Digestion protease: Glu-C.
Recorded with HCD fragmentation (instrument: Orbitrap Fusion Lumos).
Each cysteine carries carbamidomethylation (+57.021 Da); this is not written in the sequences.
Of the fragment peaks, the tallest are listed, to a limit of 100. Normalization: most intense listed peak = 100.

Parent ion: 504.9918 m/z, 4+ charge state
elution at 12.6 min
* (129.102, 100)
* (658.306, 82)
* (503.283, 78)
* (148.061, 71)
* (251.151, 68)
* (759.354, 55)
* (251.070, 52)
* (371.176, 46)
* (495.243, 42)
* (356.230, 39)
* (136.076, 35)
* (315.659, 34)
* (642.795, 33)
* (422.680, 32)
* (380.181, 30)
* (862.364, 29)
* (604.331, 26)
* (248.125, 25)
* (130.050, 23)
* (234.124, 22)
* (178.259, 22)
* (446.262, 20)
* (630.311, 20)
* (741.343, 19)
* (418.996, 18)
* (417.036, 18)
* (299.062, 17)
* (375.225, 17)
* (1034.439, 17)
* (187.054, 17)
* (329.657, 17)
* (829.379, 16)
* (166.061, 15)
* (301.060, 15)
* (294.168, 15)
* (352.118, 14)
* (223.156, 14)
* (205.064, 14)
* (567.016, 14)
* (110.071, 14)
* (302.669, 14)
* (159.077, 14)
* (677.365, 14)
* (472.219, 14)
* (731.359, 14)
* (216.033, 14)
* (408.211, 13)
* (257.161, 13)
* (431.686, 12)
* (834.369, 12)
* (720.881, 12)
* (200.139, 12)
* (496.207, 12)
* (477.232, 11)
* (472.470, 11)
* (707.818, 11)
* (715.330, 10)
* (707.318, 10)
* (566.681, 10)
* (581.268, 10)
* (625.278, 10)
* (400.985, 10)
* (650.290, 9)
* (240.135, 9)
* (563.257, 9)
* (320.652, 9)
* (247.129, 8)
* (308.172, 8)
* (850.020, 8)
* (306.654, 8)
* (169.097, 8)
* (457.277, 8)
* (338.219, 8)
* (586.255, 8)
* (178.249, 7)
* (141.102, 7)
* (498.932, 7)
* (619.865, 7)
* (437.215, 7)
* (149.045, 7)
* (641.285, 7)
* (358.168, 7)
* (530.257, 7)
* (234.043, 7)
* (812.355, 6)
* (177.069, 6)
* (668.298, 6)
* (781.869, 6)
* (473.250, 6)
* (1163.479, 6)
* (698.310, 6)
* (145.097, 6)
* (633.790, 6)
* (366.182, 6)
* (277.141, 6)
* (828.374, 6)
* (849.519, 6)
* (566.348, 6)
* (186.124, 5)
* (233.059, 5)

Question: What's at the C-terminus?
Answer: It is glutamate (E).

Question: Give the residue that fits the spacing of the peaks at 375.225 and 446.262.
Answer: The gap comes to 71.037. The residue that fits is alanine (A), residue mass 71.037.

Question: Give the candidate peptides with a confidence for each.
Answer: LHGEGSSSGKATGDETGAKVE (prob. 0.99)

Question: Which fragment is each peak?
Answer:
110.071	imm(H)
130.050	y1-H2O
148.061	y1
223.156	a2
247.129	y2
251.151	b2
257.161	internal-GKA
302.669	y6 2+
308.172	b3
356.230	internal-GAKV
375.225	y3
437.215	b4
446.262	y4
503.283	y5
530.257	y11-H2O 2+
563.257	b6-H2O
581.268	b6
604.331	y6
633.790	b14-H2O 2+
642.795	b14 2+
650.290	b7-H2O
668.298	b7
698.310	b15-H2O 2+
707.318	b15 2+
707.818	b15 2+ iso1
781.869	y17-H2O 2+
812.355	b9

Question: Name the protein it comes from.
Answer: Small ribosomal subunit protein eS1 (RPS3A, P61247), residues 231 to 251.

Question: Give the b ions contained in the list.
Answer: b2, b3, b4, b6, b7, b9, b14 and b15.

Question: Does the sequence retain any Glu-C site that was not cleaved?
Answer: After E4 and E15; 2 in total.